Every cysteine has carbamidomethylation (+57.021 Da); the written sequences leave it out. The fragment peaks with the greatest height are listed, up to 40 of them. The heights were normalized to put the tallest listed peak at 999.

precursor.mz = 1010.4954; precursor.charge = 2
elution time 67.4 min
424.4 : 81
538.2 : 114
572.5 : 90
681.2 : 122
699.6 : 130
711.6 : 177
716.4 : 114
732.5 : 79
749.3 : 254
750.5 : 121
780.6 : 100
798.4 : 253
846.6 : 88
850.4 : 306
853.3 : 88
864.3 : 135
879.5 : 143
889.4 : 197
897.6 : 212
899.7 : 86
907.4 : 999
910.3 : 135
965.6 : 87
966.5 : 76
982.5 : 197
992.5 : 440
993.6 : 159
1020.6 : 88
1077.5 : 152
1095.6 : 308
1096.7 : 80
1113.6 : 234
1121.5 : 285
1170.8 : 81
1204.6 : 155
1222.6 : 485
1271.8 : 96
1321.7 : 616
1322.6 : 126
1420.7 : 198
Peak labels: 749.3 -> y6; 798.4 -> b8; 850.4 -> y7; 889.4 -> y8-H2O; 907.4 -> y8; 982.5 -> b10-H2O; 1095.6 -> b11-H2O; 1096.7 -> b11-H2O isotope; 1113.6 -> b11; 1121.5 -> y10; 1204.6 -> y11-H2O; 1222.6 -> y11; 1271.8 -> b13; 1321.7 -> y12; 1322.6 -> y12 isotope; 1420.7 -> y13
Peptide matches:
1) GETQALVVTTLGTSDDEQR (0.99)
Mods: none
Molecular formula: C82H138N24O35
Theoretical neutral mass: 2018.9756 Da
Precursor error: +0.3 ppm
Explained intensity: 61%
Backbone bonds with an ion: 7 of 18
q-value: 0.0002

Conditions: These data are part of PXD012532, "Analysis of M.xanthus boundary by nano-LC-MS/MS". The sample originates from Myxococcus xanthus DK 1622. Recorded for this sample: strain: DK1622; material: colony cells from interaction zone; medium: CTT agar (1.5%); pairing: wild type with wild type (non-boundary); genotype: wild type. The proteins had been digested by trypsin. MS instrument: LTQ Orbitrap Velos | fragmentation: CID. Fragment masses are of low resolution, good to about 0.5 m/z.